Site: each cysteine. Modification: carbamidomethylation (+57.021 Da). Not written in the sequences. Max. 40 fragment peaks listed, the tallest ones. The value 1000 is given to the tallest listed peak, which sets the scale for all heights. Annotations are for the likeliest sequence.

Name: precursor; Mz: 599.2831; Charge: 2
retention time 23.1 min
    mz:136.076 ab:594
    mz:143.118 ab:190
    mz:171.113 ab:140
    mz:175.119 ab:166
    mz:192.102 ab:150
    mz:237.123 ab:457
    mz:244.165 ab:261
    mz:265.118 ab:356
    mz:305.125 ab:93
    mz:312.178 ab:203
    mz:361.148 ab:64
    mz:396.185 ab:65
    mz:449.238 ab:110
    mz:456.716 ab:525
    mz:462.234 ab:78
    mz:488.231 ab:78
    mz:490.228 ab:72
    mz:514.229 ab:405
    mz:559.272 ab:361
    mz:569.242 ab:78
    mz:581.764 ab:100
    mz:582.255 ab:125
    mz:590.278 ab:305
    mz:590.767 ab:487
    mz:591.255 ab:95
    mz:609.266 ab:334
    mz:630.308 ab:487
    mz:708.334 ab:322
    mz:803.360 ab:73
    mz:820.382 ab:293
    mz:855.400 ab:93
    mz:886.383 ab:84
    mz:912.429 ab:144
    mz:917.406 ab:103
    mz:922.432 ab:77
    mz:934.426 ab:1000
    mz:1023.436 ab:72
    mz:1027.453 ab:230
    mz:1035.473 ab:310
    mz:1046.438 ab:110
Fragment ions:
* 175.12 = y1
* 312.18 = y2
* 449.24 = y3
* 609.27 = y4
* 708.33 = y5
* 855.40 = y6
* 912.43 = y7
* 456.72 = y7++
* 1027.45 = y8
* 514.23 = y8++
* 171.11 = b2
* 490.23 = b5
* 886.38 = b8
* 1023.44 = b9
* 591.26 = y4-H2O
* 143.12 = a2
* 462.23 = a5
* 590.28 = precursor-H2O++
* 590.77 = precursor-NH3++
Interpretation: GLDGFVCHHR (almost certain)
PTMs: only the fixed ones | Monoisotopic mass: 1196.5509 Da | Precursor error: +0.6 ppm | Residues the ladder does not order: G1-L2

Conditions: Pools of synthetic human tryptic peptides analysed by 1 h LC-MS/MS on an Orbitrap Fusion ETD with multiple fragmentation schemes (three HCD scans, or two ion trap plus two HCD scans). Recorded for this sample: run type: standard. Fragmentation by HCD. No biological sample was used; the peptides were synthesised.